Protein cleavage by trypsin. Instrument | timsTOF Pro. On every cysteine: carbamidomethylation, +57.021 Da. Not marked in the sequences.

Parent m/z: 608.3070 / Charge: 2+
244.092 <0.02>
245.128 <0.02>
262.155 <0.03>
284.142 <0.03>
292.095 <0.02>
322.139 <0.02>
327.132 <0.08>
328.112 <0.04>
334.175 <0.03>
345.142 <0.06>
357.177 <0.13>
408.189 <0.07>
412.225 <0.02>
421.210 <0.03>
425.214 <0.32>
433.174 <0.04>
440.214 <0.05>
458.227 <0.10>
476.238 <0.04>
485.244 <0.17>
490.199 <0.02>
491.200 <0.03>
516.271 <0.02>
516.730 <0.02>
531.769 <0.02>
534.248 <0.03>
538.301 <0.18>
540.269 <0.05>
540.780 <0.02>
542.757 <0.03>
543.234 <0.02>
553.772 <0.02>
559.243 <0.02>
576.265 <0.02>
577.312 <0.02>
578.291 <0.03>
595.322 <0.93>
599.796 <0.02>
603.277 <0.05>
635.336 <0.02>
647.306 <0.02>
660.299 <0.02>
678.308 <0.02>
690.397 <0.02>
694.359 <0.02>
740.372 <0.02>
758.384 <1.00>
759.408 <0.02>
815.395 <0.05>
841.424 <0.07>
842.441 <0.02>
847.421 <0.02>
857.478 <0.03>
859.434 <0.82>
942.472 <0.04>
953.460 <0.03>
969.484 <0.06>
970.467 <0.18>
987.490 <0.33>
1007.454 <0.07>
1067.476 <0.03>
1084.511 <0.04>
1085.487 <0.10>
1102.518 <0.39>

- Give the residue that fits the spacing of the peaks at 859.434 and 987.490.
  With a residue mass of 128.059, glutamine (Q) matches the gap of 128.056.

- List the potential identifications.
  IDQTYGLYSR
Conf.: 99%

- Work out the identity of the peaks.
  244.09: int DQ | 245.13: y2-NH3 | 262.16: y2 | 322.14: int TYG | 327.13: int DQT-H2O | 334.18: int YGL | 345.14: int DQT | 357.18: b3 | 408.19: y3-NH3 | 421.21: y7-H2O++ | 425.21: y3 | 440.21: b4-H2O | 458.23: b4 | 485.24: y8-H2O++ | 538.30: y4 | 542.76: y9-H2O++ | 577.31: y5-H2O | 578.29: y5-NH3 | 595.32: y5 | 599.80: parent-NH3++ | 603.28: b5-H2O | 660.30: b6-H2O | 678.31: b6 | 740.37: y6-H2O | 758.38: y6 | 841.42: y7-H2O | 859.43: y7 | 969.48: y8-H2O | 970.47: y8-NH3 | 987.49: y8 | 1084.51: y9-H2O | 1085.49: y9-NH3 | 1102.52: y9

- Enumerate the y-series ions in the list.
  y2, y3, y4, y5, y6, y7, y8 and y9.

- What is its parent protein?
  Uncharacterized protein (BJG266_LOCUS28400, A0A814YGK0, Adineta steineri), residues 84 to 93; it is shared, with other genes numbering 3.

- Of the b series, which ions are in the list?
  b3, b4 and b6.

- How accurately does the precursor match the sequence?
  Using the theoretical m/z of 608.3039, one obtains an error of +5.2 ppm.